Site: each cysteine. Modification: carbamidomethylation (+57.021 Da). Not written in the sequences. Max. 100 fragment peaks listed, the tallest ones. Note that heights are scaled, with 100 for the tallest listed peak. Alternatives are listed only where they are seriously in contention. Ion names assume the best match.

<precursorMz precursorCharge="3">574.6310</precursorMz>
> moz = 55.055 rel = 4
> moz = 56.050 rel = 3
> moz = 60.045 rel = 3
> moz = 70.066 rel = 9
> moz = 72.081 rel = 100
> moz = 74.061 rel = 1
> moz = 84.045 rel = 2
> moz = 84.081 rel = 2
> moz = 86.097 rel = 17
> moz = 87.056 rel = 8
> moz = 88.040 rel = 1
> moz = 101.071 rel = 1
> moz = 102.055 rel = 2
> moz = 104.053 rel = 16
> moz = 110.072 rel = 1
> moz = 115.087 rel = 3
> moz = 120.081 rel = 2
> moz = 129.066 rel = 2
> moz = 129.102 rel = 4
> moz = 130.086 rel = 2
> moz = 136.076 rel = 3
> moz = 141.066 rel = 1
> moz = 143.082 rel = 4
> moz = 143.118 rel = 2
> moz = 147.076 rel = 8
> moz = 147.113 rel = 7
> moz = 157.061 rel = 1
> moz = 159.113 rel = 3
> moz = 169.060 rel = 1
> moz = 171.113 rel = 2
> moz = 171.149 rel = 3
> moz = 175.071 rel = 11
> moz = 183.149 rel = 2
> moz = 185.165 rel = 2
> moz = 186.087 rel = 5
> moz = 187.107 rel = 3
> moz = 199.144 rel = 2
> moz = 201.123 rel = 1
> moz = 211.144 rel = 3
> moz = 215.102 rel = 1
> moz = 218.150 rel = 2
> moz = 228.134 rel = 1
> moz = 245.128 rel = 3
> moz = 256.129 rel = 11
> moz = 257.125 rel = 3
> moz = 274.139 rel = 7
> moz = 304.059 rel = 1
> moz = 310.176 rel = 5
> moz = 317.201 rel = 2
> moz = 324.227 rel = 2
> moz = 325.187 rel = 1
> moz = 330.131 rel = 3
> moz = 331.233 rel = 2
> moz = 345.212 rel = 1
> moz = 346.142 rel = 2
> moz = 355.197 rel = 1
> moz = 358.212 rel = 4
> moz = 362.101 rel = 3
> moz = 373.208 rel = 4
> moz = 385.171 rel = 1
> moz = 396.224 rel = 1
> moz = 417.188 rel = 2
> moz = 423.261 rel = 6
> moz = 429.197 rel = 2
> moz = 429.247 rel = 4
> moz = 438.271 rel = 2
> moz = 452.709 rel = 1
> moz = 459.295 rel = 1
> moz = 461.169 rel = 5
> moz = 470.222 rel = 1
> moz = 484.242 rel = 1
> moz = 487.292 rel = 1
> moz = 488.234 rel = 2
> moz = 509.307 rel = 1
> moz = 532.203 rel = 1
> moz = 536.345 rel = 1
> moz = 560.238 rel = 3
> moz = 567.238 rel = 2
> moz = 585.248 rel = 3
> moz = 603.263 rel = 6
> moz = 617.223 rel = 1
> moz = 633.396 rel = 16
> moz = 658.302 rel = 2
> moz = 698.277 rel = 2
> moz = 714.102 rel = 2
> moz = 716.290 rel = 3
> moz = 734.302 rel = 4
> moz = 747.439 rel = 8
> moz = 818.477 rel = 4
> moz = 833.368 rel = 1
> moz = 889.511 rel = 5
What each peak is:
* 60.05 = a1
* 70.07 = immonium P
* 72.08 = immonium V
* 74.06 = y1²⁺
* 84.08 = immonium K-NH3
* 86.10 = immonium L/I
* 87.06 = immonium N
* 88.04 = immonium D
* 104.05 = immonium M
* 115.09 = internal AA-CO
* 129.10 = y1-H2O
* 130.09 = y1-NH3
* 136.08 = immonium Y
* 143.08 = internal AA
* 143.12 = internal VA-CO
* 147.08 = a2
* 147.11 = y1
* 157.06 = b2-H2O
* 159.11 = internal SV-CO
* 171.11 = internal VA
* 171.15 = internal VV-CO
* 175.07 = b2
* 183.15 = internal PI-CO
* 186.09 = internal AN
* 187.11 = internal SV
* 199.14 = internal VV
* 211.14 = internal PI
* 215.10 = internal VD
* 256.13 = b3-H2O
* 257.13 = internal AAN
* 274.14 = b3
* 310.18 = y2
* 317.20 = y5²⁺
* 324.23 = internal PIL
* 325.19 = internal NPI
* 330.13 = internal VDD
* 345.21 = a4
* 346.14 = internal DMV
* 355.20 = b4-H2O
* 362.10 = internal DDM
* 373.21 = b4
* 396.22 = internal ANPI
* 423.26 = y3
* 429.20 = internal VVDD
* 438.27 = internal NPIL
* 461.17 = internal VDDM
* 470.22 = b5-H2O
* 487.29 = internal PILY
* 488.23 = b5
* 536.35 = y4
* 585.25 = b6-H2O
* 603.26 = b6
* 633.40 = y5
* 716.29 = b7-H2O
* 734.30 = b7
* 747.44 = y6
* 818.48 = y7
* 833.37 = b8
* 889.51 = y8
Top candidate: SSVVDDMVAANPILYK (high, 99%)
Mods: none | Calculated mass: 1720.8706 Da | Precursor error: +0.3 ppm | Matched intensity: 85% | Source protein: Inositol-3-phosphate synthase (INO1, J9VYL3) | Location: 392-407 | Organism: Cryptococcus neoformans | Order taken from the database: none

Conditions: The sample is from Cryptococcus neoformans VNI. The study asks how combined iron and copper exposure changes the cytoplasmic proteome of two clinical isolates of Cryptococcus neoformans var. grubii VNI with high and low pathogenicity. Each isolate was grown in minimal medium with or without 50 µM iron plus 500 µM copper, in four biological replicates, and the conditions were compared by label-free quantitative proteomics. The sample: strain: clinical isolate 2807 (VNI); material: cytoplasmic protein extract of yeast cells; medium: minimal medium. Proteins were subjected to digestion with trypsin. Recorded on Q Exactive HF.